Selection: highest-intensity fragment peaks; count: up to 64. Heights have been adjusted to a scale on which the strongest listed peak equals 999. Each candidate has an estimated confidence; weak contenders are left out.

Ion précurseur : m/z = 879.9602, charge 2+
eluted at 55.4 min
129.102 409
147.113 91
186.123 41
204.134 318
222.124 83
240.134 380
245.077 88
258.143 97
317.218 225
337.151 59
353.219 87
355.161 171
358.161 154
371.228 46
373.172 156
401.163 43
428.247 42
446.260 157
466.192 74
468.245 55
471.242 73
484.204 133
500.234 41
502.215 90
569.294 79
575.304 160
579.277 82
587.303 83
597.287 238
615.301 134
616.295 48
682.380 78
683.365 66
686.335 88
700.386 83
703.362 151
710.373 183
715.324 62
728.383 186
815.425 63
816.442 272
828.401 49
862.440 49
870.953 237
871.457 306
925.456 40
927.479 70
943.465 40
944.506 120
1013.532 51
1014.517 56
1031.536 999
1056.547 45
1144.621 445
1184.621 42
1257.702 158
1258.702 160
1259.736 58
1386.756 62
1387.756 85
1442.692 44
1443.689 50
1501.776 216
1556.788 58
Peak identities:
129.102  y1-H2O
147.113  y1
186.123  y2-H2O
204.134  y2
240.134  b2-H2O
245.077  DE internal
258.143  b2
317.218  y3
355.161  b3-H2O
358.161  DEL internal
373.172  b3
428.247  y4-H2O
446.260  y4
471.242  DELI internal
484.204  b4-H2O
500.234  LQEE internal
502.215  b4
575.304  y5
587.303  a5
597.287  b5-H2O
615.301  b5
686.335  y6-NH3
700.386  a6
703.362  y6
710.373  b6-H2O
728.383  b6
816.442  y7
870.953  precursor-H2O++
871.457  precursor-NH3++
925.456  b8-H2O
927.479  y8-NH3
943.465  b8
944.506  y8
1013.532  y9-H2O
1014.517  y9-NH3
1031.536  y9
1056.547  b9
1144.621  y10
1184.621  b10
1257.702  y11
1258.702  y11 isotope
1386.756  y12
1387.756  y12 isotope
1442.692  b12
1443.689  b12 isotope
1501.776  y13
Suggested sequence: EKDELISQLQEELGK (confident)
Modifications: none
Calculated mass: 1757.9047 Da
Source protein: Serine-rich coiled-coil domain-containing protein 1 (CCSER1, Q9C0I3)

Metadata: The sample is from Homo sapiens. The protease used was trypsin. Spectra were acquired by HCD fragmentation.